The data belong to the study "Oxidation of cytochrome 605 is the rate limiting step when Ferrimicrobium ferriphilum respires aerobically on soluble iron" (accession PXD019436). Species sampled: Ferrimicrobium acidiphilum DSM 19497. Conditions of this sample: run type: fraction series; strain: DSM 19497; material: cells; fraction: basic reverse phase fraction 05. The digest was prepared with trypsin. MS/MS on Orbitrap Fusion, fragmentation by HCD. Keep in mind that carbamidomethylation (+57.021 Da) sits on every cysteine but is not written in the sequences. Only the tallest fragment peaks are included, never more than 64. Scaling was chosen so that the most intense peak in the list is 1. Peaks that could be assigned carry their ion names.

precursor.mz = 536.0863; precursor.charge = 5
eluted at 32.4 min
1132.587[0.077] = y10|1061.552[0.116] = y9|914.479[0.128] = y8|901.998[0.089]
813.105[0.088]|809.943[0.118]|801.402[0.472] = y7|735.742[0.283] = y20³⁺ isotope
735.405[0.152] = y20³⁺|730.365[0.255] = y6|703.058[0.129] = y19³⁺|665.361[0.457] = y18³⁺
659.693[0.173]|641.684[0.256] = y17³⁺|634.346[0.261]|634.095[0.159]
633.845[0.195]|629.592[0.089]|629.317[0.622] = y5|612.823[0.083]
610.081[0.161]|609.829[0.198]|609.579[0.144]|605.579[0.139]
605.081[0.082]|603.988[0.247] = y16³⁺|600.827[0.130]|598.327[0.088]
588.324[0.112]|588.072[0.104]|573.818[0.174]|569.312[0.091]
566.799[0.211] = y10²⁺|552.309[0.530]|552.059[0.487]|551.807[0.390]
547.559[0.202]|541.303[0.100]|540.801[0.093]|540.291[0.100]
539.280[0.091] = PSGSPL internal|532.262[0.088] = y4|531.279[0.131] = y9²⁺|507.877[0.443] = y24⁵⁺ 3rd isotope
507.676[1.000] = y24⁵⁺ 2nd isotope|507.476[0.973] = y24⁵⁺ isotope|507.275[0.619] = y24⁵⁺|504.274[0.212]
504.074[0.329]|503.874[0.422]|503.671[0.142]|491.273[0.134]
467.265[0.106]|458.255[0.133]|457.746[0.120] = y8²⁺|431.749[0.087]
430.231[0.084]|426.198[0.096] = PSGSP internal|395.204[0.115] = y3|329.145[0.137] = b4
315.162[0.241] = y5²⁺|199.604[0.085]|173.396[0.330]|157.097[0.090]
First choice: SGPSGSPLALSRPHSLAFLATPHGYR
Assignment confidence: 0.99
Other contenders: n/a
Molecular formula: C120H186N36O34 | Mass error: +0.7 ppm | Bonds covered: 15 of 25 | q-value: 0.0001 | Protein: Uncharacterized protein (FEAC_18150, A0A0D8FT46) | Organism: Ferrimicrobium acidiphilum | Precursor neutral mass: 2675.395 Da | Order not shown by the fragments: S1-G2, P3-S4, G5-S6, S11-L16, G24-R26